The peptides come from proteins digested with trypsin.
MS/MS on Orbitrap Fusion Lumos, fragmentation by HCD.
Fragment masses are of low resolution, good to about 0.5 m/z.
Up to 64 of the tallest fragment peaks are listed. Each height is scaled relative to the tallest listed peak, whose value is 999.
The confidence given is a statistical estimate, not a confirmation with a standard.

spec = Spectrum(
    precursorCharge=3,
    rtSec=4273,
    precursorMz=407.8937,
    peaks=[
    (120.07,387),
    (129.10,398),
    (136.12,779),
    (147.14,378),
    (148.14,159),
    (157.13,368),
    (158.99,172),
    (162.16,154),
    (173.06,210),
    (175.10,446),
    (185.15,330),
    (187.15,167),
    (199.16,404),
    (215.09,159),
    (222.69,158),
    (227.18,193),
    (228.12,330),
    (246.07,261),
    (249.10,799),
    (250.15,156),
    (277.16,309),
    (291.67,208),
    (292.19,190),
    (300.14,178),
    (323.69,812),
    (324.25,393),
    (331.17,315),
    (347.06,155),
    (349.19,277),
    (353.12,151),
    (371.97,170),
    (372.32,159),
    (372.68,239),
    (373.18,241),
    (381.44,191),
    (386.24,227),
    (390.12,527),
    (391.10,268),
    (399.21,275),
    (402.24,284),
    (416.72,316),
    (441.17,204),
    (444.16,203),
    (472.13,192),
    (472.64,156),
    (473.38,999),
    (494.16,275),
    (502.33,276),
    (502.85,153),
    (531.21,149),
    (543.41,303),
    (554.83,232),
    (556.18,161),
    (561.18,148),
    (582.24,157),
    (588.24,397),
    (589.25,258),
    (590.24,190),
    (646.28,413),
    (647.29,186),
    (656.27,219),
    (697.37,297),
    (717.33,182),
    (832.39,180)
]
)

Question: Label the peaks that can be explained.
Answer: y1 at 175.10 | y3 at 402.24 | y5 at 646.28 | y5 2+ at 323.69 | y6 2+ at 381.44 | y7 at 832.39 | y7 2+ at 416.72 | y8 2+ at 473.38 | y9 2+ at 554.83 | b2 at 277.16 | b3 at 390.12 | y1-H2O at 157.13 | a2 at 249.10 | imm. Y at 136.12 | y5 13C at 647.29

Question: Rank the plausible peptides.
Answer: LYLADPM[+15.9949]KVR
Match probability: 99%

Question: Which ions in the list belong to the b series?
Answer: b2 and b3.

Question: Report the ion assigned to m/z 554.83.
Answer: Assignment for m/z 554.83: y9 2+, i.e. the last 9 residues (YLADPMKVR), charge 2+.

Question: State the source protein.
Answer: Signal recognition particle 9 kDa protein (Srp9, P49962), residues 17 to 26.